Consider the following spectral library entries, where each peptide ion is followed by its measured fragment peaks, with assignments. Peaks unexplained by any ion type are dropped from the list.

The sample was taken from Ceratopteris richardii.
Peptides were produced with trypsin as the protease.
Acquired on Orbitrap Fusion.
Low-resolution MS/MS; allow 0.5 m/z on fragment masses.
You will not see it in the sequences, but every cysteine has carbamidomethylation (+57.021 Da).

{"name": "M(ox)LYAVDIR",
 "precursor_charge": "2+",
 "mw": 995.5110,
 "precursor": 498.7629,
 "peakList": [[233.2, 37, "a2+"], [261.1, 34, "b2+"], [288.1, 73, "y2+"], [386.1, 7, "y3-NH3+"], [403.2, 25, "y3+"], [404.3, 8, "y3+ isotope"], [424.2, 41, "b3+"], [425.2, 11, "b3+ isotope"], [489.7, 36, "p-H2O++"], [573.4, 63, "y5+"], [574.3, 14, "y5+ isotope"], [709.3, 54, "b6+"], [710.3, 13, "b6+ isotope"], [736.3, 100, "y6+"], [737.3, 47, "y6+ isotope"]]}
Match probability: 0.98